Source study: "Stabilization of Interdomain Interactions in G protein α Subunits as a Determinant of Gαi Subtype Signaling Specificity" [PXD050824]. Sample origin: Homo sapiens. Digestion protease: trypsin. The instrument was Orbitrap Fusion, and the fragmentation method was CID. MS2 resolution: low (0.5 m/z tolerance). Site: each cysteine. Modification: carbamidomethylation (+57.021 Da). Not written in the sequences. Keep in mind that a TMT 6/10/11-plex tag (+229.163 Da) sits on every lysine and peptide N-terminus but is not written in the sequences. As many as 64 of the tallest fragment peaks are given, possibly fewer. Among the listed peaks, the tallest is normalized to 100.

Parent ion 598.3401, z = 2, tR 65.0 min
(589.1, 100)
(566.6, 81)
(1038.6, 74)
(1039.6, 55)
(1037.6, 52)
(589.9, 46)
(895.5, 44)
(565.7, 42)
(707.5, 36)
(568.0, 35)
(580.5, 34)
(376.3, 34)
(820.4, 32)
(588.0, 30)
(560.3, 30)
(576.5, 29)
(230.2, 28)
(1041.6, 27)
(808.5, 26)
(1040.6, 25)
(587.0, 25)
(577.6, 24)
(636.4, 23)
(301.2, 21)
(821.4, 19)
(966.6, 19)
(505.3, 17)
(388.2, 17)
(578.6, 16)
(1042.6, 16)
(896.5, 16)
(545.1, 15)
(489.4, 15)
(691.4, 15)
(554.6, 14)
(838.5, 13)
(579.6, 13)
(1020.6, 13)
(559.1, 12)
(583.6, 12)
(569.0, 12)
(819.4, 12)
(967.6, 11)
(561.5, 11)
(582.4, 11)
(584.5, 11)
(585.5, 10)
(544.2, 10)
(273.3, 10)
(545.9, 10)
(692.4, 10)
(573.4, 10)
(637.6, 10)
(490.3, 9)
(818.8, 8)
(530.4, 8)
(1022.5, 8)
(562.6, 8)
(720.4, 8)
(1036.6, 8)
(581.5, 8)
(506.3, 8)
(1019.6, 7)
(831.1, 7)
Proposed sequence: ASGDM[+15.9949]LK
Probability: 95%
Modifications: oxidation on M5; Bonds covered: 5 of 6; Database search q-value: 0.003; From protein: HEAT repeat-containing protein 5A (HEATR5A, Q86XA9); Species: Homo sapiens; Measured neutral mass: 1194.666 Da; Order taken from the database: G3-D4
Peak labels: 273.3 -> a1; 301.2 -> b1; 376.3 -> y1; 388.2 -> b2; 489.4 -> y2; 560.3 -> b4; 589.1 -> precursor-H2O^2; 636.4 -> y3; 707.5 -> b5; 808.5 -> y5; 820.4 -> b6; 821.4 -> b6 isotope; 895.5 -> y6; 896.5 -> y6 isotope